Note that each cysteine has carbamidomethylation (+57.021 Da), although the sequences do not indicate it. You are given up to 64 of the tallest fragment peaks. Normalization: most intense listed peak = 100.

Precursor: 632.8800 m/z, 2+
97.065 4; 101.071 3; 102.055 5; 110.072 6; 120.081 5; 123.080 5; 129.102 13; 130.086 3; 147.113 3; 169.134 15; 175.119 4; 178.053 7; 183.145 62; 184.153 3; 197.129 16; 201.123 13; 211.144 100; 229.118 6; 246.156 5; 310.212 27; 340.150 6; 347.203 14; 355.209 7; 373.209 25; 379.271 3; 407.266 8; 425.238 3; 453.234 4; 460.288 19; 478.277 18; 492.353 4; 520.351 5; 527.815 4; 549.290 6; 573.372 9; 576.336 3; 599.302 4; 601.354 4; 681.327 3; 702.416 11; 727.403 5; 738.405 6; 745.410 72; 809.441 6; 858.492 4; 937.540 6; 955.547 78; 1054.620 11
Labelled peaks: 147.113 is y1, 355.209 is y3, 549.290 is y5, 745.410 is y7, 373.209 is y7 2+, 858.492 is y8, 955.547 is y9, 478.277 is y9 2+, 1054.620 is y10, 527.815 is y10 2+, 576.336 is y11 2+, 211.144 is b2, 310.212 is b3, 407.266 is b4, 520.351 is b5, 129.102 is y1-H2O, 130.086 is y1-NH3, 201.123 is y2-NH3, 379.271 is a4, 492.353 is a5, 169.134 is internal-PV-CO, 197.129 is internal-PV, 599.302 is internal-PVGHHA, 110.072 is immonium H
Possible identities:
1. LPVPIPVGHHAK, 0.99
Mods: none
Monoisotopic mass: 1263.7452 Da
Precursor mass error: +0.2 ppm
Backbone bonds with an ion: 8 of 11
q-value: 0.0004
Measured neutral mass: 1263.745 Da
Order not shown by the fragments: P6-V7, G8-H9, H10-A11

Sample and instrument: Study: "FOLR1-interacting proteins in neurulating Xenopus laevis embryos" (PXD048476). Sample: Xenopus laevis. The study asks how folate receptor 1 (FOLR1) acts during neural tube formation beyond its role in folate transport. FOLR1 was immunoprecipitated from lysates of neurulating Xenopus laevis embryos, and the co-precipitated proteins were identified by LC-MS/MS. Control immunoprecipitations used anti-GFP antibody or normal rabbit IgG. Protein cleavage by trypsin. Source instrument: Q Exactive.